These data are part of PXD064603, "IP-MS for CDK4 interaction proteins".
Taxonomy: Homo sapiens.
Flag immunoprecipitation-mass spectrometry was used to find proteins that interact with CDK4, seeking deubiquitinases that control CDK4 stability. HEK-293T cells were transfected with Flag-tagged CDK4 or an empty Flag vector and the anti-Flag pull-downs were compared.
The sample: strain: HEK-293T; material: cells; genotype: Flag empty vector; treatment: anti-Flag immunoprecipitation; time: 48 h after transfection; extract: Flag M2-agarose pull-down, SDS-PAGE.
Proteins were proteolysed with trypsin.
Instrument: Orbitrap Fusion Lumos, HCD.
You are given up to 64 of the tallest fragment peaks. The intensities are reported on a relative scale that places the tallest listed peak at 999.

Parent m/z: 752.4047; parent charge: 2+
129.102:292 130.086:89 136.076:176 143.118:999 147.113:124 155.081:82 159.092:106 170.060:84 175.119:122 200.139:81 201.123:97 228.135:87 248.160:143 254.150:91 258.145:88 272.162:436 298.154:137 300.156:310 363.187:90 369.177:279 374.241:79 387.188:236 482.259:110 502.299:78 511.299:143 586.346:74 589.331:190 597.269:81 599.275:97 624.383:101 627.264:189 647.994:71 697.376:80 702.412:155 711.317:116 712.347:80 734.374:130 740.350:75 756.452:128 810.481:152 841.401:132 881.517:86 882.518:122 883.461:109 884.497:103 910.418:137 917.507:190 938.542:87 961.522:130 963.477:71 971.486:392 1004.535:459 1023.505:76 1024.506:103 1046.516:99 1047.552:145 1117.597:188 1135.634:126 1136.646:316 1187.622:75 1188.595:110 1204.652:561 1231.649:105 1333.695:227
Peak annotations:
147.113 → y1 +K
502.299 → y4 +NLQ
589.331 → y5 +S
702.412 → y6 +L
917.507 → y8 +SQ
1004.535 → y9 +S
1204.652 → y11 +SL
1333.695 → y12 +E
300.156 → b2 +(+57.02)-IE
387.188 → b3 +S
129.102 → y1-H2O
130.086 → y1-NH3
258.145 → y2-NH3
1187.622 → y11-NH3
369.177 → b3-H2O
482.259 → b4-H2O
143.118 → a1
272.162 → a2
200.139 → int(NL-CO)
201.123 → int(SL)
228.135 → int(NL)
Putative peptide: (+57.02)-IESLSSQLSNLQK, about even, 60%; or IE(+57.02)SLSSQLSNLQK, less likely, 15%; or other, less likely, 25%
The peaks do not settle the modification site.
Observed mass: 1502.795 Da